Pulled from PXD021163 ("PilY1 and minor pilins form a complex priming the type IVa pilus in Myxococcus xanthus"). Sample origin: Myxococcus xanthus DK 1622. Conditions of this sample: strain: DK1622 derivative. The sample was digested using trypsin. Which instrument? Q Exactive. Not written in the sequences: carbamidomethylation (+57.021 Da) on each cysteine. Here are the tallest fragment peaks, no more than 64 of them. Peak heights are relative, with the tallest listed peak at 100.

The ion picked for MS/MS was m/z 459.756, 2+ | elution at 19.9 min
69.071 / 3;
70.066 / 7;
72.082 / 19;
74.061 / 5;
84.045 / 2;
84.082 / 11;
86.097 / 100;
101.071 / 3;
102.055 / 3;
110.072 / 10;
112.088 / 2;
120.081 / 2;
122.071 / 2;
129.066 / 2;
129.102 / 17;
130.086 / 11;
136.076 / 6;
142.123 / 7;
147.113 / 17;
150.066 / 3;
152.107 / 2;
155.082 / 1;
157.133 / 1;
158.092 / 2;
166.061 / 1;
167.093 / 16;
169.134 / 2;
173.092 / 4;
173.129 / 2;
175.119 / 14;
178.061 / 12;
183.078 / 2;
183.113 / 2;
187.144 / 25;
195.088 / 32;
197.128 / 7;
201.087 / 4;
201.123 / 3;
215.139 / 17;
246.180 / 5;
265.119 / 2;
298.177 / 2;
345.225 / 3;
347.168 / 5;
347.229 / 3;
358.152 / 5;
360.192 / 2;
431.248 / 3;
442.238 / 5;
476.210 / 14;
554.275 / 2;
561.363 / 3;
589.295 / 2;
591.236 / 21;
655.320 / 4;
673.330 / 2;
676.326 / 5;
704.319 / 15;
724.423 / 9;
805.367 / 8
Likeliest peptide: GHYTLTVK, 99%
Calculated mass: 917.4971 Da
Matched intensity: 67%
Bond coverage: 6 of 7
From protein: Membrane protein (MXAN_6083, Q1CZF5)
Protein positions: 394-401
Taxon: Myxococcus xanthus
Order not fixed by the main ion series: T4-L5
Ions assigned:
69.071 / 3 "?";
70.066 / 7 "?";
72.082 / 19 "V immonium";
74.061 / 5 "T immonium";
84.045 / 2 "?";
84.082 / 11 "K-NH3 immonium";
86.097 / 100 "L/I immonium";
101.071 / 3 "?";
102.055 / 3 "?";
110.072 / 10 "H immonium";
112.088 / 2 "?";
120.081 / 2 "?";
122.071 / 2 "?";
129.066 / 2 "?";
129.102 / 17 "y1-H2O";
130.086 / 11 "y1-NH3";
136.076 / 6 "Y immonium";
142.123 / 7 "?";
147.113 / 17 "y1";
150.066 / 3 "?";
152.107 / 2 "?";
155.082 / 1 "?";
157.133 / 1 "?";
158.092 / 2 "?";
166.061 / 1 "?";
167.093 / 16 "a2";
169.134 / 2 "?";
173.092 / 4 "?";
173.129 / 2 "int(TV-CO)";
175.119 / 14 "?";
178.061 / 12 "?";
183.078 / 2 "?";
183.113 / 2 "int(TV-H2O)";
187.144 / 25 "int(TL-CO)";
195.088 / 32 "b2";
197.128 / 7 "int(TL-H2O)";
201.087 / 4 "?";
201.123 / 3 "int(TV)";
215.139 / 17 "int(TL)";
246.180 / 5 "y2";
265.119 / 2 "int(YT)";
298.177 / 2 "?";
345.225 / 3 "?";
347.168 / 5 "?";
347.229 / 3 "y3";
358.152 / 5 "b3";
360.192 / 2 "?";
431.248 / 3 "y7++";
442.238 / 5 "?";
476.210 / 14 "?";
554.275 / 2 "b5-H2O";
561.363 / 3 "y5";
589.295 / 2 "?";
591.236 / 21 "?";
655.320 / 4 "b6-H2O";
673.330 / 2 "b6";
676.326 / 5 "?";
704.319 / 15 "?";
724.423 / 9 "y6";
805.367 / 8 "?"